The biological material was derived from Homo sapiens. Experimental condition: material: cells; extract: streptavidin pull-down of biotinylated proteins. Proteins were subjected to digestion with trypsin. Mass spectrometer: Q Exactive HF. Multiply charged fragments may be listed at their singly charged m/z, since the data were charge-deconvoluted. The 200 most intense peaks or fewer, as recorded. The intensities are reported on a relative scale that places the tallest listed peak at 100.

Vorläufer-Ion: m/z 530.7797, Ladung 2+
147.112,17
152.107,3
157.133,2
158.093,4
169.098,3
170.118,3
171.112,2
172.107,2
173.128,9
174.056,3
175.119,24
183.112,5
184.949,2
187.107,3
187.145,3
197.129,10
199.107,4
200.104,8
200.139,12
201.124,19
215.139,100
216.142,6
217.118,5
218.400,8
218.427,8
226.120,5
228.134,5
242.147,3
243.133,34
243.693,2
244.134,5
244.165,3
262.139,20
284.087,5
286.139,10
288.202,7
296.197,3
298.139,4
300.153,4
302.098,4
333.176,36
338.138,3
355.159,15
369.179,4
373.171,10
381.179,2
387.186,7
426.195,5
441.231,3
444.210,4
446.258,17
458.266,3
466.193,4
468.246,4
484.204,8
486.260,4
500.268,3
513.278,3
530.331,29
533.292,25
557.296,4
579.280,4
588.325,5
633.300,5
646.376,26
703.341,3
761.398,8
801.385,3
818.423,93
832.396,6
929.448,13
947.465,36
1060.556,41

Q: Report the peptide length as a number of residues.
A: 10 residues long.

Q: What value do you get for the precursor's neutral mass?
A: The neutral mass is 1059.545 Da, from (m/z − 1.00728) × 2.

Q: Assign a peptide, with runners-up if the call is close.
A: LEGDLSLADK
How sure: high

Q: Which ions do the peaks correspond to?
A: 147.112 -> y1 | 262.139 -> y2 | 333.176 -> y3 | 446.258 -> y4 | 533.292 -> y5 | 646.376 -> y6 | 761.398 -> y7 | 818.423 -> y8 | 947.465 -> y9 | 243.133 -> b2 | 300.153 -> b3 | 929.448 -> y9-H2O | 215.139 -> a2 | 1060.556 -> prec | 173.128 -> internal LS-CO | 183.112 -> internal LS-H2O | 201.124 -> internal LS | 284.087 -> internal EGD-H2O | 286.139 -> internal GDL | 302.098 -> internal EGD | 373.171 -> internal GDLS | 387.186 -> internal SLAD | 216.142 -> a2 13C

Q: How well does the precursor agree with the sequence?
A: m/z calculated: 530.7797. Resulting error: 0.0 ppm.

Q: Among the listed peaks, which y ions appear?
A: y1, y2, y3, y4, y5, y6, y7, y8 and y9.

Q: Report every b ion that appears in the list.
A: b2 and b3.

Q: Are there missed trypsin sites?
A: The peptide contains none.